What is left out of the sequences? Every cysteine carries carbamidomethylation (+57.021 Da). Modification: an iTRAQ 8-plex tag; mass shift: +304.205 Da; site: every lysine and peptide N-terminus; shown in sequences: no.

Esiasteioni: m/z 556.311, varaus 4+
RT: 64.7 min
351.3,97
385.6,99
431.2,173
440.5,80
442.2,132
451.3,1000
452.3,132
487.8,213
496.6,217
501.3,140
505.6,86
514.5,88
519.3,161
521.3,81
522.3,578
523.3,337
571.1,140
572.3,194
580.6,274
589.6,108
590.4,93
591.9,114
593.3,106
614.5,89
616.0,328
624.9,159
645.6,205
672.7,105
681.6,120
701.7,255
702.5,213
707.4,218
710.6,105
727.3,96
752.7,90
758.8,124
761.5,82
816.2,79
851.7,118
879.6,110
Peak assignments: -
Leading candidate: unknown

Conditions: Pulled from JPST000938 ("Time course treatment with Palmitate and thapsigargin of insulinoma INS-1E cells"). Organism(s): Rattus rattus. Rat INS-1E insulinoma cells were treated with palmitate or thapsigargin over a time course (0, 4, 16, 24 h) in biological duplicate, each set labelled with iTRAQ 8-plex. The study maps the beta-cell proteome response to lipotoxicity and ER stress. Sample details: material: INS-1E insulinoma cells; strain: INS-1E. The digesting enzyme was trypsin. Mass spectrometer: LTQ Orbitrap Velos. Fragmentation method: CID. MS2 resolution: low (0.5 m/z tolerance).